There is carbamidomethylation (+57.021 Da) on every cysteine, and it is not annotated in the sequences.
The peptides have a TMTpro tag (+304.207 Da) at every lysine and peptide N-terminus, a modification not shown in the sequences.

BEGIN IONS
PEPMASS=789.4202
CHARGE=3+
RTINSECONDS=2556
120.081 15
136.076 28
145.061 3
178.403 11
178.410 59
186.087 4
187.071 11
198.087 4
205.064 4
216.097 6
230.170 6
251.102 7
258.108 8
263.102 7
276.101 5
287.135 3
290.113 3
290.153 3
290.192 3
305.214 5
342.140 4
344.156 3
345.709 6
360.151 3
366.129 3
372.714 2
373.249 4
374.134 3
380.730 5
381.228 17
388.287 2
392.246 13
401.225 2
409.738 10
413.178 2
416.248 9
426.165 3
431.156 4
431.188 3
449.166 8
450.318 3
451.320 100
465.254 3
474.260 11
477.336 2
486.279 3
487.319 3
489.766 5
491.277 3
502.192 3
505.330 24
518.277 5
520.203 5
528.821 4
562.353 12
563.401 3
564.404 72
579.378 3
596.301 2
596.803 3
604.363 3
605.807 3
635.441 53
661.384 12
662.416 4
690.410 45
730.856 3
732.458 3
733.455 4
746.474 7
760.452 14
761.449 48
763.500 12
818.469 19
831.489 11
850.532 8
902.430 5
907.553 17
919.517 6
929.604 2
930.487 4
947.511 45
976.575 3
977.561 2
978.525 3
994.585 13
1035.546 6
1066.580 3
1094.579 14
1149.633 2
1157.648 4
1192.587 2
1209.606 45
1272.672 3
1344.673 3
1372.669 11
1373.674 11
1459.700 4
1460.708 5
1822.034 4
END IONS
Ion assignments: 451.320 -> y1 | 564.404 -> y2 | 635.441 -> y3 | 761.449 -> b5 | 947.511 -> b7 | 1209.606 -> b9 | 690.410 -> b4 | 136.076 -> Imm-Y | 505.330 -> b2 | 818.469 -> b6 | 907.553 -> y6 | 120.081 -> Imm-F | 1094.579 -> b8 | 994.585 -> y7 | 392.246 -> b1 | 763.500 -> y4 | 562.353 -> b3 | 1373.674 -> b10 13C | 1372.669 -> b10 | 187.071 -> GE internal | 258.108 -> AGE internal | 850.532 -> y5 | 449.166 -> GEFD internal | 263.102 -> FD internal | 746.474 -> y4-NH3 | 251.102 -> YS internal | 919.517 -> a7 | 216.097 -> SQ internal | 305.214 -> intact tag | 1460.708 -> b11 13C | 733.455 -> a5 | 1459.700 -> b11 | 662.416 -> a4 | 930.487 -> b7-NH3 | 186.087 -> GQ internal | 1157.648 -> y8 | 198.087 -> SQ-H2O internal | 426.165 -> FDY internal | 287.135 -> SQA internal | 344.156 -> GSQA internal | 360.151 -> SGSQ internal | 487.319 -> b2-H2O | 366.129 -> DYS internal | 1272.672 -> y9 | 1344.673 -> a10 | 976.575 -> y7-H2O | 1066.580 -> a8 | 145.061 -> SG internal | 477.336 -> a2 | 1192.587 -> b9-NH3 | 977.561 -> y7-NH3
Candidate: SIGQAGEFDYSGSQAIK
Confidence: 0.99
Could also be: none
Elemental formula: C92[13C]14H166N22[15N]4O34
Monoisotopic mass: 2365.2411 Da
Precursor mass error: -1.0 ppm
Intensity explained: 72%
Bonds covered: 16 of 16
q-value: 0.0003
Neutral mass: 2365.239 Da
Order taken from the database: none

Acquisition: Species: Homo sapiens. The sample: strain: HCT116; material: cell lysate; extract: soluble fraction after 48-58 °C heat gradient; multiplexed treatments: water control, O-acetyl-ADP-ribose, ADP-ribose, nicotinamide, NAD, AMP (1 mM each). The proteins underwent trypsin digestion. Spectra were acquired by HCD fragmentation; the instrument was Orbitrap Fusion Lumos.